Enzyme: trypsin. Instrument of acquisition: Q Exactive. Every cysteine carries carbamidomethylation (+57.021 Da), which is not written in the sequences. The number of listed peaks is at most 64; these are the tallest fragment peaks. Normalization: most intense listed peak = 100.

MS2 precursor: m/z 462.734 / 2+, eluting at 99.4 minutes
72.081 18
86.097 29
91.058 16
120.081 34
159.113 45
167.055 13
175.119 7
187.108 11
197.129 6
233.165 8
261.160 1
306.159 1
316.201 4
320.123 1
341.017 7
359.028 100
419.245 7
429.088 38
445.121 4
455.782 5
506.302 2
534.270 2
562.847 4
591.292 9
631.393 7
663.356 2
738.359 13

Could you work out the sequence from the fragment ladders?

From precursor m/z 462.734 and charge 2+, the neutral mass comes to 923.453 Da.

y series, read from the C-terminus, beginning at water plus a proton (19.018):
y1 175.119: +156.101 = R
y2 306.159: +131.040 = M
y3 419.245: +113.086 = L/I
y4 534.270: +115.025 = D
y5 591.292: +57.022 = G
y6 738.359: +147.067 = F
Beyond the last y ion, up to the whole peptide (MH+): 186.10 = a gap that fits S + V (order open)

Sequence with mass gaps: {186.10}FGDLMR. Any L could be I.

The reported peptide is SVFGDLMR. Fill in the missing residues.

Gap 186.10 -> SV (186.100)
The whole peptide comes to 923.453 Da, against 923.453 measured.

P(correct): 0.99
Peaks accounted for:
159.11	a2
120.08	imm(F)
86.10	imm(L/I)
72.08	imm(V)
738.36	y6
187.11	b2
591.29	y5
419.25	y3
175.12	y1
534.27	y4
306.16	y2
320.12	int(FGD)